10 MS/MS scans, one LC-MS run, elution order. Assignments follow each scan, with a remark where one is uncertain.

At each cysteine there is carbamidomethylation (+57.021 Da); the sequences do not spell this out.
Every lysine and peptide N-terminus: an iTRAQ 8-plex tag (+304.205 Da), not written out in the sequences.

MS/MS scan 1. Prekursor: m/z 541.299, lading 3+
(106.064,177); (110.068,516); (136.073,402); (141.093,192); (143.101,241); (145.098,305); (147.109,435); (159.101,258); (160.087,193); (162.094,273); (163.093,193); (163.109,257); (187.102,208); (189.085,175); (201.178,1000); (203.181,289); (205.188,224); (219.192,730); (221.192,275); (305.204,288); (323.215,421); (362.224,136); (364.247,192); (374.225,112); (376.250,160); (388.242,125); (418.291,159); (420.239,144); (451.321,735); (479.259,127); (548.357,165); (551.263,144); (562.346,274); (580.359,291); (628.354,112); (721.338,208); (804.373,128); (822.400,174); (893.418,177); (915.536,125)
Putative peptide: unassigned

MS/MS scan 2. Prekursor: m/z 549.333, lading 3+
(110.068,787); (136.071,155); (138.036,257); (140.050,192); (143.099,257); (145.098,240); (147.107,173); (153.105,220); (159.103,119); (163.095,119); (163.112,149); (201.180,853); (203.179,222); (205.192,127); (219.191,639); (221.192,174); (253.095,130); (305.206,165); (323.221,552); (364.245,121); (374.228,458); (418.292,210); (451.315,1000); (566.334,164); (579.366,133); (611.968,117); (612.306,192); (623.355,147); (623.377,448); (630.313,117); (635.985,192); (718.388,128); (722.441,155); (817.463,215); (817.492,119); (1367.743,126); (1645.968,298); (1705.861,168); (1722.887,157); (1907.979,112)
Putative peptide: IEGVNHLQK
Probability correct: 0.50
Competing matches: n/a
Peak identities: y1 at 451.315, y2 at 579.366, b1 at 418.292, b5 at 817.463

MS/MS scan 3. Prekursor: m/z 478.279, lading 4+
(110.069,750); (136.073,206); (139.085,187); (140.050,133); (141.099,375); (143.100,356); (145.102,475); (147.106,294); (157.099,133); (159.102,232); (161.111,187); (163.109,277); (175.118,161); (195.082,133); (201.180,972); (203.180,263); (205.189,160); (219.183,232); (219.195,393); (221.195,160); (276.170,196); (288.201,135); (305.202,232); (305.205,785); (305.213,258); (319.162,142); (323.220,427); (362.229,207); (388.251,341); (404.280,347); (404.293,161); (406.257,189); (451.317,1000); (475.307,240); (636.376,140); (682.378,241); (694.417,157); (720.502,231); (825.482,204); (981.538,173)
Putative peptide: unidentified

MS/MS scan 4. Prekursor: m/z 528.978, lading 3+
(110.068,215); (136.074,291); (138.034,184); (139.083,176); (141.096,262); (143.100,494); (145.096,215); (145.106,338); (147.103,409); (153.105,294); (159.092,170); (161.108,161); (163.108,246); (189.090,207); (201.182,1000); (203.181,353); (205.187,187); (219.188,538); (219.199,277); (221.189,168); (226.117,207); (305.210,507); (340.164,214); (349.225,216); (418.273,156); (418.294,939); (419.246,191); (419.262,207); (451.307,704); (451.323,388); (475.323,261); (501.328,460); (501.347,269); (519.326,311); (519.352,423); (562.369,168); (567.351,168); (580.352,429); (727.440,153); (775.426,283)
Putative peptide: LTPQNFEK
Probability correct: 0.65
Competing matches: n/a
Peak identities: y1 at 451.323, y2 at 580.352, y3 at 727.440, b1 at 418.294, b2 at 519.352, b2-H2O at 501.328, internal PQN at 340.164

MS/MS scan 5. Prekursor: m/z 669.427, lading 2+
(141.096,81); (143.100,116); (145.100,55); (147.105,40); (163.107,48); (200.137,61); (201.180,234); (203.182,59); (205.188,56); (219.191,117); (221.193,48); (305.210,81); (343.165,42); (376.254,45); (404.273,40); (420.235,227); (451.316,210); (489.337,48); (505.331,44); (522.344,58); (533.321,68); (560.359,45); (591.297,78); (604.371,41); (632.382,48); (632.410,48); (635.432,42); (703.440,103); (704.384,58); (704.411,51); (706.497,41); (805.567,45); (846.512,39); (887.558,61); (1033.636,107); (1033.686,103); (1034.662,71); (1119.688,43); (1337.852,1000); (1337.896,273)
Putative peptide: none found

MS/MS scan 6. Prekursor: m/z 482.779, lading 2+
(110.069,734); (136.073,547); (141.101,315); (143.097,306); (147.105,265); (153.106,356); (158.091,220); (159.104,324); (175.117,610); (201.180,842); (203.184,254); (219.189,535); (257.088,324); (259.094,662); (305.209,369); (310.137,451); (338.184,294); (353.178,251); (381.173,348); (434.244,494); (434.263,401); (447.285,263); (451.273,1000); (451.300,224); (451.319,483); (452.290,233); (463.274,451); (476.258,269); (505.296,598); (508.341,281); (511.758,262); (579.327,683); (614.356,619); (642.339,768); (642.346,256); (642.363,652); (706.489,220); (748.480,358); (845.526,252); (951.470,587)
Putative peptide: unidentified

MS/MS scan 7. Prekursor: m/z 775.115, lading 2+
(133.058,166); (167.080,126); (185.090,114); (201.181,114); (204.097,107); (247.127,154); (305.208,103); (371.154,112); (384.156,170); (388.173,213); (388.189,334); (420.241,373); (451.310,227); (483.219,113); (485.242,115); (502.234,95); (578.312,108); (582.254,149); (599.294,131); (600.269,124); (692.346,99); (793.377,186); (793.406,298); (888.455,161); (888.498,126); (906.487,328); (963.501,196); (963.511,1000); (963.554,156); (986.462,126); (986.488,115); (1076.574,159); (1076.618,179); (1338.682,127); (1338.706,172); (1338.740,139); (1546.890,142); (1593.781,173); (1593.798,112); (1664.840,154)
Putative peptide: no confident match

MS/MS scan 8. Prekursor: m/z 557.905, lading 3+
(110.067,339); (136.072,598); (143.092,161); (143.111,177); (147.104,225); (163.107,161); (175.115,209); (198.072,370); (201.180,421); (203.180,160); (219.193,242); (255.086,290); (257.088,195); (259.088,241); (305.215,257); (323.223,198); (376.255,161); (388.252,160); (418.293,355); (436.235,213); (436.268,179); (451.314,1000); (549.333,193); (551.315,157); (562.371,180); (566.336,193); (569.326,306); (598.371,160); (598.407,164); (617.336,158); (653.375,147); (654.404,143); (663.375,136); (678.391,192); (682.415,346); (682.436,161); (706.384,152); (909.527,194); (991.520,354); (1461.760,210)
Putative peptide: no peptide assigned

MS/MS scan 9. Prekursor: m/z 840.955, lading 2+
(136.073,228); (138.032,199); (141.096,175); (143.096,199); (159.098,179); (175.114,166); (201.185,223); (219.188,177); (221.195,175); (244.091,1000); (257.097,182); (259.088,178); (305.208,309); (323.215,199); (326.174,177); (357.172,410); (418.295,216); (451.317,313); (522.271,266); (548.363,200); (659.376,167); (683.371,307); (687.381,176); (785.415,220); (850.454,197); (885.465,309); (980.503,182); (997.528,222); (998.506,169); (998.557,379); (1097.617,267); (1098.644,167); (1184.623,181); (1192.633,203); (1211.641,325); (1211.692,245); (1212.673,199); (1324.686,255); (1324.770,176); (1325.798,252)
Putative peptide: unassigned

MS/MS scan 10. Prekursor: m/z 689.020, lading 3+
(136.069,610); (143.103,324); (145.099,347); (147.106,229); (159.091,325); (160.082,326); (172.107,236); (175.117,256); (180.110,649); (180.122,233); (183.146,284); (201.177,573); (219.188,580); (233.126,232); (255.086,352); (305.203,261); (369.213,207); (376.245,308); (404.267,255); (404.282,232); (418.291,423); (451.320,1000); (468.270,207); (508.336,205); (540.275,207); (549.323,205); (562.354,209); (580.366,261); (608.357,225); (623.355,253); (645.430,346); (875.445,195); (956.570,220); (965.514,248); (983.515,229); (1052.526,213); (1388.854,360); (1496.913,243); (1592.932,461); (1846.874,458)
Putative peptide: no peptide assigned

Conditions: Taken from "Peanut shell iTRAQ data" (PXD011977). Organism: Arachis hypogaea. Protein digestion was performed with trypsin. The spectra were recorded on TripleTOF 5600.